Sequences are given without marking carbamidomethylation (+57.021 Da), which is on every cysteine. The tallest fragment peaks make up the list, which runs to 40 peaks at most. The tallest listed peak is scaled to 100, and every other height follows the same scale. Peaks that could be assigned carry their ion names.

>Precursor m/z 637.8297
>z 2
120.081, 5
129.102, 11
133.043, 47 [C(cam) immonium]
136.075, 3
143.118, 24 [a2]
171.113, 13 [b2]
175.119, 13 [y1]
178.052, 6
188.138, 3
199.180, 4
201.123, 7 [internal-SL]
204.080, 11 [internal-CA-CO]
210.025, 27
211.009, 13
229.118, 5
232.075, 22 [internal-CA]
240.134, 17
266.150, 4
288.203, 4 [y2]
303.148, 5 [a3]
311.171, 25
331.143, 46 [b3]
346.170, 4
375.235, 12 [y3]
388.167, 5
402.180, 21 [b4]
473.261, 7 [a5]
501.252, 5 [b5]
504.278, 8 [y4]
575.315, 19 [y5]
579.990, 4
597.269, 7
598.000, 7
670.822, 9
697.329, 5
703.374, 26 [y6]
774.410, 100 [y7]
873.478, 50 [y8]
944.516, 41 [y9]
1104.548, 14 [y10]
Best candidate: GICAVAQAESLR - secure
Formula: C52H91N17O18S
Calculated mass: 1273.6449 Da
Error: -0.0 ppm
Matched intensity: 75%

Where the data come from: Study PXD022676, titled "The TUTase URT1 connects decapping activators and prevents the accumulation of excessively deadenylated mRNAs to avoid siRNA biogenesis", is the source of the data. Species sampled: Nicotiana tabacum. Conditions of this sample: material: leaves; treatment: formaldehyde crosslinking; extract: anti-myc immunoprecipitation. The instrument in this experiment was Q Exactive.